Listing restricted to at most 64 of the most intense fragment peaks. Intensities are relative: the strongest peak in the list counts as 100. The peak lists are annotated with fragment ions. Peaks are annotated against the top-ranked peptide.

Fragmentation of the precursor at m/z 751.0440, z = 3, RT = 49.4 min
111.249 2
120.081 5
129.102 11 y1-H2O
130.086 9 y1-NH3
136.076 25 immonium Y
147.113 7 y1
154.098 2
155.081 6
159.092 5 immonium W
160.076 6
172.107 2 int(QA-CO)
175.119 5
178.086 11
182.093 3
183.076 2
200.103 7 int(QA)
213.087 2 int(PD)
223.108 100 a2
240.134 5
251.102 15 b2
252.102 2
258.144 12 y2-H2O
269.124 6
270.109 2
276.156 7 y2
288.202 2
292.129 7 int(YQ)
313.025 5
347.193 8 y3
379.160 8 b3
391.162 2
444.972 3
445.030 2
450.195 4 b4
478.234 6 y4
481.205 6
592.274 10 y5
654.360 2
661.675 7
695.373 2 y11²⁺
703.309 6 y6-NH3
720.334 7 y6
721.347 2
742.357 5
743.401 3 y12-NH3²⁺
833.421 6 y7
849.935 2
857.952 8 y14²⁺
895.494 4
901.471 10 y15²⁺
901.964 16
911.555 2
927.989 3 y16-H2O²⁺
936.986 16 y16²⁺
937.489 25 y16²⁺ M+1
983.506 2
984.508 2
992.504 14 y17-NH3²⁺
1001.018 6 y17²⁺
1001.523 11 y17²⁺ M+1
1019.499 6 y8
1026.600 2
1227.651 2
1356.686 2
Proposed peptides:
1. SYQASPDLRLTWLQNMAEK | 0.99
PTMs: none; Formula: C99H155N27O31S; Calculated mass: 2250.1103 Da; Mass error: -0.1 ppm; Source protein: Dedicator of cytokinesis protein 8 (DOCK8, Q8NF50); Protein's organism: Homo sapiens; Observed mass: 2250.110 Da

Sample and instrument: The specimen is from Homo sapiens. The digestion used trypsin. Precursors were fragmented using HCD.